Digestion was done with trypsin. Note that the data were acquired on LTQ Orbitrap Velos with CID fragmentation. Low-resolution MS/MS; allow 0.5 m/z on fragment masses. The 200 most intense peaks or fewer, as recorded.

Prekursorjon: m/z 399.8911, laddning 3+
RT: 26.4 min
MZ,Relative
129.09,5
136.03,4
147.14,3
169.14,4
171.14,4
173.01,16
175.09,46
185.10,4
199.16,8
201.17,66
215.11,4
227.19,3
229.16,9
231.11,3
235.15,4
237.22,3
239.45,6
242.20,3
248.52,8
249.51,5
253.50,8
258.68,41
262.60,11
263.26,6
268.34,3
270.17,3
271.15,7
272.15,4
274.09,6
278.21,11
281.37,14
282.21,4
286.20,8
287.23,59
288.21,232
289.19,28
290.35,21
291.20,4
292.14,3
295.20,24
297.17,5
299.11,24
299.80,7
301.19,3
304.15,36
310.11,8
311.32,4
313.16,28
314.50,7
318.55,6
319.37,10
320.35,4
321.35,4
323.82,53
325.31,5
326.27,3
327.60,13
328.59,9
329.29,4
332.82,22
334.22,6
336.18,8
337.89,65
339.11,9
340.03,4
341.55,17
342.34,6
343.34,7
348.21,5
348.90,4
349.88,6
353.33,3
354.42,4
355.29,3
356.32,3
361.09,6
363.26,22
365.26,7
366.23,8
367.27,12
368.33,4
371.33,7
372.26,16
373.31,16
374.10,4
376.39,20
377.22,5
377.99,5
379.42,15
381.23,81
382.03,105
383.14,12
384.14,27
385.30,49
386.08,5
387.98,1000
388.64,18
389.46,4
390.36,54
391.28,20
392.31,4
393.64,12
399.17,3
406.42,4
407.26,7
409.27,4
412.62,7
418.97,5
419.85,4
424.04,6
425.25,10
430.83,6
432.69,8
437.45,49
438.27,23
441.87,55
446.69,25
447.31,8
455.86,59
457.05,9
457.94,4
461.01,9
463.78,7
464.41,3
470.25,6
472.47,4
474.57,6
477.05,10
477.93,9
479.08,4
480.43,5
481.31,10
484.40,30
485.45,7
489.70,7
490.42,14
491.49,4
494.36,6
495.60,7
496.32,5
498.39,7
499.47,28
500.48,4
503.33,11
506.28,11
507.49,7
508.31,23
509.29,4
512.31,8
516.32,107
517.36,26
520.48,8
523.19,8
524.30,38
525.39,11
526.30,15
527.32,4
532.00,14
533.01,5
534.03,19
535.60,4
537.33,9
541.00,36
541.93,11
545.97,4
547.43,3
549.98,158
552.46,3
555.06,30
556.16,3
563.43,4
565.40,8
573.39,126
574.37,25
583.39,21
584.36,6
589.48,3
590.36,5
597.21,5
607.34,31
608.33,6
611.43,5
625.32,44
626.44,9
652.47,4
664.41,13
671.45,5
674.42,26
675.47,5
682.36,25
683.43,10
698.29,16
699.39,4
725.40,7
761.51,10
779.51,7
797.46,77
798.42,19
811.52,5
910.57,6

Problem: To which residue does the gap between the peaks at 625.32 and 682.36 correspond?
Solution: The residue matching the gap of 57.04 is glycine (G), residue mass 57.02.

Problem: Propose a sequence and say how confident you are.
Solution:
1. VTHVSTGDILR 99%

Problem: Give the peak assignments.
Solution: 175.09 (y1); 288.21 (y2); 516.32 (y4); 258.68 (y4²⁺); 573.39 (y5); 287.23 (y5²⁺); 674.42 (y6); 337.89 (y6²⁺); 381.23 (y7²⁺); 549.98 (y10²⁺); 201.17 (b2); 524.30 (b5); 625.32 (b6); 313.16 (b6²⁺); 682.36 (b7); 797.46 (b8); 455.86 (b9²⁺); 607.34 (b6-H2O); 517.36 (y4 iso1); 525.39 (b5 iso1); 574.37 (y5 iso1); 608.33 (b6-H2O iso1); 626.44 (b6 iso1); 675.47 (y6 iso1); 683.43 (b7 iso1); 798.42 (b8 iso1)